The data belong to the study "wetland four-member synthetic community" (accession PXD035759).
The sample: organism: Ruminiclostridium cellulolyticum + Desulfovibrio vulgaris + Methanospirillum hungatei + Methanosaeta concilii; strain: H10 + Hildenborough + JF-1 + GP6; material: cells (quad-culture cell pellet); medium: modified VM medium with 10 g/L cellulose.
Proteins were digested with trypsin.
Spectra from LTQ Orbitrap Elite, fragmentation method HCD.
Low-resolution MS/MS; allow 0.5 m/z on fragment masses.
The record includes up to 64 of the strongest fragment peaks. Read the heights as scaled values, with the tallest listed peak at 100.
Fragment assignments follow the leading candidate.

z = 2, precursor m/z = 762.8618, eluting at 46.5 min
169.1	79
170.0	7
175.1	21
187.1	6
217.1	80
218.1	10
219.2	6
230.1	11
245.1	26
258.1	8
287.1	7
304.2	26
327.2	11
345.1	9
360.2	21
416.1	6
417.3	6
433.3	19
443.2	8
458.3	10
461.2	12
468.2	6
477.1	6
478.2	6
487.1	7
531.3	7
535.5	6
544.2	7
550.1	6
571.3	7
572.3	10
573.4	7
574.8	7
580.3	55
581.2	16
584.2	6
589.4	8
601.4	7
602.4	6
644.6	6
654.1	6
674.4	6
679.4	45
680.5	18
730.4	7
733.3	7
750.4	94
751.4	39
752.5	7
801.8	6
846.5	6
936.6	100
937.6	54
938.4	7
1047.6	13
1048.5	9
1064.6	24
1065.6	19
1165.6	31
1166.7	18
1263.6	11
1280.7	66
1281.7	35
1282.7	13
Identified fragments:
y1 175.1
y2 304.2
y3 433.3
y4 580.3
y5 679.4
y6 750.4
y7 936.6
y8 1064.6
y9 1165.6
y10 1280.7
b2 245.1
b3 360.2
b4 461.2
b5 589.4
b7 846.5
y2-NH3 287.1
y6-NH3 733.3
y8-NH3 1047.6
y10-NH3 1263.6
b4-H2O 443.2
b5-H2O 571.3
b5-NH3 572.3
a2 217.1
y4 13C 581.2
y5 13C 680.5
y6 13C 751.4
y7 13C 937.6
y8-NH3 13C 1048.5
y8 13C 1065.6
y9 13C 1166.7
y10 13C 1281.7
Suggested sequence: LMDTQWAVFEER
ID confidence: 99%
Mods: none; Elemental formula: C68H101N17O21S; Precursor mass error: +0.8 ppm; Intensity explained: 74%; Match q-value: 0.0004; Protein match: Nucleotidyltransferase family protein (Ccel_2515, B8I678); Position in protein: 74-85; Organism: Ruminiclostridium cellulolyticum